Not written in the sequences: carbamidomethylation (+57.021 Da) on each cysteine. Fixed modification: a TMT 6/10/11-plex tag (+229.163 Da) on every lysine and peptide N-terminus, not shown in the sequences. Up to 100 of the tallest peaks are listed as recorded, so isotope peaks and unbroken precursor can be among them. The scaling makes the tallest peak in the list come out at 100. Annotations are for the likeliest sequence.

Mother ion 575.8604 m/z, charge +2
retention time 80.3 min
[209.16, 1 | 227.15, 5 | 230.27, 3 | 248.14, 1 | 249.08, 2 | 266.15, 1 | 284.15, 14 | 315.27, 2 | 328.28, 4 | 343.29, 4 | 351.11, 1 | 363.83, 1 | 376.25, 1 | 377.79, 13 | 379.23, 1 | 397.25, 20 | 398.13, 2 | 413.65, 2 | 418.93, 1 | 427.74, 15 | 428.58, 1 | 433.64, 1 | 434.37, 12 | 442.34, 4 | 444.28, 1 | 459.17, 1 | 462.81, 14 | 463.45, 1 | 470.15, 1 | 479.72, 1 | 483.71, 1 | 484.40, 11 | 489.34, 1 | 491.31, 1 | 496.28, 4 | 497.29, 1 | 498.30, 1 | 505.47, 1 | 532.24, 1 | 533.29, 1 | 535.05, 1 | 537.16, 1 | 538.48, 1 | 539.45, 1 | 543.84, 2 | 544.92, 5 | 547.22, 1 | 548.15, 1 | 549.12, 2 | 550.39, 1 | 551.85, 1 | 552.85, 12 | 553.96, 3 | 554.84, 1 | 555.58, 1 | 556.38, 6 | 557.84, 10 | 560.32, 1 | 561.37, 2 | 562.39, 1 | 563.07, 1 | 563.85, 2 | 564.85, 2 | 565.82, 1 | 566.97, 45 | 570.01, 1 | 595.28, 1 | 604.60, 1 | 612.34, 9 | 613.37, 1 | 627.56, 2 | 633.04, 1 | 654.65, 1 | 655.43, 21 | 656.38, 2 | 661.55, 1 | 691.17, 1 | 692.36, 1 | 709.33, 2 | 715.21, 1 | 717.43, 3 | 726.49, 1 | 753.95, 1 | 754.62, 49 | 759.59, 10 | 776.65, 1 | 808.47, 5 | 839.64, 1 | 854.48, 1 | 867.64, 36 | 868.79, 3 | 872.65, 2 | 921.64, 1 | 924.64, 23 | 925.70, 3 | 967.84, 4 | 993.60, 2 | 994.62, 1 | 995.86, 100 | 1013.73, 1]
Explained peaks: 227.15 (y2), 284.15 (y3), 397.25 (y4), 496.28 (y5), 808.47 (y8), 343.29 (b1), 442.34 (b2), 556.38 (b3), 655.43 (b4), 754.62 (b5), 867.64 (b6), 924.64 (b7), 995.86 (b8), 627.56 (a4), 566.97 (parent-H2O(2+)), 398.13 (y4 13C), 497.29 (y5 13C), 656.38 (b4 13C), 868.79 (b6 13C), 925.70 (b7 13C)
Plausible peptides:
1. LVNVVLGAH - confident
Molecular formula: C50[13C]4H92N13[15N]O13 | Precursor mass error: -0.9 ppm | Cleavages seen: 8 of 8 | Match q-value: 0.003 | Specificity: one end was not made by the enzyme | Order taken from the database: none

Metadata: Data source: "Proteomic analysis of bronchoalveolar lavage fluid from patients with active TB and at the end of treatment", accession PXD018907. Sampled organism(s): Homo sapiens. Experimental condition: material: bronchoalveolar lavage fluid supernatant; mixed groups: active TB pretreatment and end of treatment in one TMT set; extract: albumin and IgG depleted, C18 StageTip fractionated peptides; fraction: fraction 8. The digest was prepared with trypsin. Peptides were fragmented with CID and the spectra were recorded on Orbitrap Fusion Lumos. Expect fragment mass errors of up to 0.5 m/z.